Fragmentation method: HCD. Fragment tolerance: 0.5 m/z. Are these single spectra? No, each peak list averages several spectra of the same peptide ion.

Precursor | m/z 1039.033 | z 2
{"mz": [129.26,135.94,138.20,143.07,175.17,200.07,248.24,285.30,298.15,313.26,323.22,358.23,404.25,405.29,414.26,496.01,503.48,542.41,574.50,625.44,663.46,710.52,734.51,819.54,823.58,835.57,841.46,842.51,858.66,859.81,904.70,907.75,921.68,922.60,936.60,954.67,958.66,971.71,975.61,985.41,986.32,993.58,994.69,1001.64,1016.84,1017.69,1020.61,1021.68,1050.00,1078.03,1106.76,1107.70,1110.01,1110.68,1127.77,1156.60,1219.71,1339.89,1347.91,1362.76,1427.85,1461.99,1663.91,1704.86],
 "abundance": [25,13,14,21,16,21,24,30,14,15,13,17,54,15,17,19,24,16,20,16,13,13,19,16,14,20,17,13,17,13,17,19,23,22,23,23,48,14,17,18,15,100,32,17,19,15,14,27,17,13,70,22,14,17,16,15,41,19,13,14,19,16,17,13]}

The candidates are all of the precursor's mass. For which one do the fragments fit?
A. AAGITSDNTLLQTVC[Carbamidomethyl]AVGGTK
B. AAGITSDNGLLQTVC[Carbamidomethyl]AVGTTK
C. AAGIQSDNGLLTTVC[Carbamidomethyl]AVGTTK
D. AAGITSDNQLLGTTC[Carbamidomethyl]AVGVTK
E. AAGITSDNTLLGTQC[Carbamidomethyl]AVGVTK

Answer: D

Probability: 99%
Assigned peaks:
129.26: y1-18
143.07: b2
200.07: b3
248.24: y2
285.30: a4
313.26: b4
404.25: y4
405.29: y4 M+1
414.26: b5
503.48: y5
574.50: y6
734.51: y7
835.57: y8
841.46: b9-17
858.66: b9
936.60: y9
954.67: b10-17
971.71: b10
975.61: y10-18
993.58: y10
994.69: y10 M+1
1106.76: y11
1107.70: y11 M+1
1219.71: y12
1347.91: y13
1461.99: y14
1663.91: y16